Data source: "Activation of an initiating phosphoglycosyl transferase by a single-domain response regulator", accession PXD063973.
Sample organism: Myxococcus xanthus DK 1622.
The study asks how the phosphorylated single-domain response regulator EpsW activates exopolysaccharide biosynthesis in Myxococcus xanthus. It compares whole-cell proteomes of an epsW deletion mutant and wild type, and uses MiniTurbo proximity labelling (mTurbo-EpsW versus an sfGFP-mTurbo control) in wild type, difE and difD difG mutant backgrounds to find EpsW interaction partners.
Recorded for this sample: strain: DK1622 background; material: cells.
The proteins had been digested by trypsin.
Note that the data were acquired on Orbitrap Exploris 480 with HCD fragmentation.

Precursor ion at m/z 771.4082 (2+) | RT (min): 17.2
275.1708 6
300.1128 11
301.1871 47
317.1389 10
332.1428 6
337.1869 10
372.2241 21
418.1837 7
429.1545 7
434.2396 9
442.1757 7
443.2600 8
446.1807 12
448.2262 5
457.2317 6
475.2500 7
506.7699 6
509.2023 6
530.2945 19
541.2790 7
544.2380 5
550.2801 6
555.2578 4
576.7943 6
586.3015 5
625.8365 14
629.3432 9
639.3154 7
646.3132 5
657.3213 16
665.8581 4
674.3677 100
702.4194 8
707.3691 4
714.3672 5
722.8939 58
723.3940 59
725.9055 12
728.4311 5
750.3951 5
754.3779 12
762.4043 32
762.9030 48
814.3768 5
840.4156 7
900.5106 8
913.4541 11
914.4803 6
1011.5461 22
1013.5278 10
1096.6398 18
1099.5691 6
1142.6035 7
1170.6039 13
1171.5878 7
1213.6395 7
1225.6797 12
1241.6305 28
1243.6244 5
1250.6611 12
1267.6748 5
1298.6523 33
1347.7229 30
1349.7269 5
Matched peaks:
m/z 301.1871: y3
m/z 372.2241: y4
m/z 443.2600: y5
m/z 530.2945: y6
m/z 728.4311: y8
m/z 900.5106: y10
m/z 1096.6398: y12
m/z 1225.6797: y13
m/z 317.1389: b2
m/z 446.1807: b3
m/z 814.3768: b7
m/z 913.4541: b8
m/z 457.2317: b8++
m/z 506.7699: b9++
m/z 1099.5691: b10
m/z 550.2801: b10++
m/z 1170.6039: b11
m/z 1241.6305: b12
m/z 1298.6523: b13
m/z 300.1128: b2-NH3
m/z 429.1545: b3-NH3
m/z 448.2262: b8-H2O++
m/z 541.2790: b10-H2O++
m/z 576.7943: b11-H2O++
m/z 418.1837: a3
m/z 1142.6035: a11
m/z 1213.6395: a12
m/z 762.4043: parent-H2O++
m/z 762.9030: parent-NH3++
Top hit: C(cam)REPVATVVSAAGPK
Probability correct: 99%
Mods: carbamidomethylation on C1 | Chemical formula: C65H112N20O21S | Cleavages seen: 10 of 14 | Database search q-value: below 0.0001 | Protein match: Carbonic anhydrase (MXAN_0617, Q1DEN8) | Location: 141-155 | Species: Myxococcus xanthus | Residues the ladder does not order: C1-R2, P4-V5, A6-T7, P14-K15